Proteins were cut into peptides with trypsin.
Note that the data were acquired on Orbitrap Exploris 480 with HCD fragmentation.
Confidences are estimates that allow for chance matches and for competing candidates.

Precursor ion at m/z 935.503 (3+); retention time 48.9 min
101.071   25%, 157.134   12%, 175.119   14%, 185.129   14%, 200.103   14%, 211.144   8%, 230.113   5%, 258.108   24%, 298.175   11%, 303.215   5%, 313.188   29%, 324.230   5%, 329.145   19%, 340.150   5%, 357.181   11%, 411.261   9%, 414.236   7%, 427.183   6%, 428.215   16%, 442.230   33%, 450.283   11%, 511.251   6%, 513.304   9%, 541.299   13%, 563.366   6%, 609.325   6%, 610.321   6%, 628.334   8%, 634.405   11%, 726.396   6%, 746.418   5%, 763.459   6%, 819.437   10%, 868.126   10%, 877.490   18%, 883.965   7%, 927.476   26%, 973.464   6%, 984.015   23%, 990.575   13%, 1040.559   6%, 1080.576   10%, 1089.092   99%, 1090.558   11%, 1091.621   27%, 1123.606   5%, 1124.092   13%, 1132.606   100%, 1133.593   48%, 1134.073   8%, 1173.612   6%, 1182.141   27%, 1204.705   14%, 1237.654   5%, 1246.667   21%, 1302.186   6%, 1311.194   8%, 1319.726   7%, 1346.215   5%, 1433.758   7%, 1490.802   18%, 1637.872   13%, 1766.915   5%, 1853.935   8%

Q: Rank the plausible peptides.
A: IAQEVSPLLSEFGNDITLNEALFKR 99%

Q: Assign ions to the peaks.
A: y1 at 175.119; y2 at 303.215; y3 at 450.283; y4 at 563.366; y5 at 634.405; y7 at 877.490; y8 at 990.575; y9 at 1091.621; y10 at 1204.705; y11 at 1319.726; y13 at 1490.802; y14 at 1637.872; y14++ at 819.437; y15 at 1766.915; y15++ at 883.965; y16 at 1853.935; y16++ at 927.476; y17++ at 984.015; y18++ at 1040.559; y19++ at 1089.092; y20++ at 1132.606; y21++ at 1182.141; y22++ at 1246.667; y24++ at 1346.215; b2 at 185.129; b3 at 313.188; b4 at 442.230; b5 at 541.299; b6 at 628.334; y6-NH3 at 746.418; y19-NH3++ at 1080.576; y20-H2O++ at 1123.606; y20-NH3++ at 1124.092; y21-NH3++ at 1173.612; y22-H2O++ at 1237.654; y23-NH3++ at 1302.186; b6-H2O at 610.321; a2 at 157.134; a4 at 414.236; a5 at 513.304; internal AQ at 200.103; internal PL at 211.144; internal QE-CO at 230.113; internal QE at 258.108; internal SPL at 298.175; internal PLL at 324.230; internal AQE at 329.145; internal SPLL at 411.261; internal AQEV at 428.215; immonium Q at 101.071

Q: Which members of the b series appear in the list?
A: b2, b3, b4, b5 and b6.

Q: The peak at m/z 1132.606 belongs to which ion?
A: mz=1132.606; ion=y20++; description=the last 20 residues (SPLLSEFGNDITLNEALFKR), charge 2+

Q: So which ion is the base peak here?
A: m/z 1132.606 is assigned as y20++, that is, the last 20 residues (SPLLSEFGNDITLNEALFKR), charge 2+.

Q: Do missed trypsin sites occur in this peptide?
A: 1, namely after K24.